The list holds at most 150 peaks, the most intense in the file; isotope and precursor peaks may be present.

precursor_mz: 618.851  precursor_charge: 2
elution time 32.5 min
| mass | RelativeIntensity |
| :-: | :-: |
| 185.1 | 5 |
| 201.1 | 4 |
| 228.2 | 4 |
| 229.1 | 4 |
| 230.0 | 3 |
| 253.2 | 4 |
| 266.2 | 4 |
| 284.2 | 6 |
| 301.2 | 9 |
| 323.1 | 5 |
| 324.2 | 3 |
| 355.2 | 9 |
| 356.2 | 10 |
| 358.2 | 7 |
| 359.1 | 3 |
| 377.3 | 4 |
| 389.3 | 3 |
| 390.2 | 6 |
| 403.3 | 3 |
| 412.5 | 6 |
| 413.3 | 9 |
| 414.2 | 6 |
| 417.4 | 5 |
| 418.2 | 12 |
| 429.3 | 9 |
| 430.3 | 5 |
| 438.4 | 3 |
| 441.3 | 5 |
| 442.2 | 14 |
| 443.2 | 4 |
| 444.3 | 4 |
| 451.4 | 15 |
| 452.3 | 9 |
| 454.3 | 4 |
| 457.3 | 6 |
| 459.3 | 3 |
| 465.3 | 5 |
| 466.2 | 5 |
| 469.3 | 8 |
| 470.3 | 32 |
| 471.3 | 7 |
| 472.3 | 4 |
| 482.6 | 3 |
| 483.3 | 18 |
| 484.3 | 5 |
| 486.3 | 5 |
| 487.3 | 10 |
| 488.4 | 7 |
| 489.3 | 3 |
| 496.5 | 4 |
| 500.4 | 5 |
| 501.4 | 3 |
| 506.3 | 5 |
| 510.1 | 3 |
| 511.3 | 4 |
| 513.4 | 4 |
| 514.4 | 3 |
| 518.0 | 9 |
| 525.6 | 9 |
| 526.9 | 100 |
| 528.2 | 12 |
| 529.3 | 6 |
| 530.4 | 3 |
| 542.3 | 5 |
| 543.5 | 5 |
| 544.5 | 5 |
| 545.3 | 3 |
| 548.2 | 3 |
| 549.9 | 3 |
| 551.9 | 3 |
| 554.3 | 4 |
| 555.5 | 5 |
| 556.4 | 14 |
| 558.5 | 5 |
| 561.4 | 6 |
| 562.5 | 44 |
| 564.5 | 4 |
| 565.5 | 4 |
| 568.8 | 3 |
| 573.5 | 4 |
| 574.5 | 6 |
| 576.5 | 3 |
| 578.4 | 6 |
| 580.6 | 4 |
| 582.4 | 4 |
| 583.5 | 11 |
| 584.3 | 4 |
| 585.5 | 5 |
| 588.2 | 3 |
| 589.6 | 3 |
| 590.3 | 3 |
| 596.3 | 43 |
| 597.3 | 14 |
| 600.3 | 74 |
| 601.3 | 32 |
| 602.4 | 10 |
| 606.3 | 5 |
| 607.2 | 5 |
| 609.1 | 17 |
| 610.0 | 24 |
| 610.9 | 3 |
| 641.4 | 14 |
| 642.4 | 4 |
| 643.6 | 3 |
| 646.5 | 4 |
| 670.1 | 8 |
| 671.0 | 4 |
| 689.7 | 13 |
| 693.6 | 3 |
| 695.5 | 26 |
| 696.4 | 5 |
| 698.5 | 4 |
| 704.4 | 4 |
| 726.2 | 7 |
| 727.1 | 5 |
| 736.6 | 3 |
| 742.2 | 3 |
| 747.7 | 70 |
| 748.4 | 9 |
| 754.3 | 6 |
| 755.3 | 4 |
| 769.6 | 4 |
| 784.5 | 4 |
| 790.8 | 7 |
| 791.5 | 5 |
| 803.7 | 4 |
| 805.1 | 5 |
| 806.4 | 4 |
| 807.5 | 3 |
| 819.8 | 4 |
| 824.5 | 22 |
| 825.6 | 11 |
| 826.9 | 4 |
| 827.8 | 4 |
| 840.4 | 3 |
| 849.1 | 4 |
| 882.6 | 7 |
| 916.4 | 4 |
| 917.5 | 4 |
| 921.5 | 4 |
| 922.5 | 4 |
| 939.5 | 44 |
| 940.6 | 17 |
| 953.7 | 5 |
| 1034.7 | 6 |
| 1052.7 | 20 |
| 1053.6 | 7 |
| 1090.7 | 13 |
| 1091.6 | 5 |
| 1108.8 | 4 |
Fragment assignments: 284.2 y2, 355.2 y3, 483.3 y4, 596.3 y5, 695.5 y6, 824.5 y7, 939.5 y8, 470.3 y8^2, 1052.7 y9, 526.9 y9^2, 562.5 y10^2, 185.1 b2, 413.3 b4, 542.3 b5, 641.4 b6, 882.6 b8, 953.7 b9, 1090.7 b10, 266.2 y2-H2O, 465.3 y4-H2O, 806.4 y7-H2O, 921.5 y8-H2O, 922.5 y8-NH3, 518.0 y9-H2O^2, 610.0 parent-H2O^2, 484.3 y4 13C, 597.3 y5 13C, 642.4 b6 13C, 696.4 y6 13C, 825.6 y7 13C, 940.6 y8 13C, 1053.6 y9 13C, 1091.6 b10 13C
Peptide: IAIDEVIQAHK
Match probability: 99%
From protein: Branched-chain-amino-acid aminotransferase 2 (ilvK, P39576) | Residues: 281-291 | Species: Bacillus subtilis | Precursor neutral mass: 1235.687 Da | Stretches of unproven order: none

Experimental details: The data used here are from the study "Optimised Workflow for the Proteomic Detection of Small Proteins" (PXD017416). Material from Bacillus subtilis subsp. subtilis str. 168 was analysed. It compares small protein enrichment on small-pore solid phase material, alternative proteases to trypsin (Lys-C, Arg-C, chymotrypsin) and a proteogenomic search database, and applies the protocol to cells grown under 14 conditions. Enzyme: trypsin. The method of fragmentation was CID. Low-resolution MS/MS; allow 0.5 m/z on fragment masses.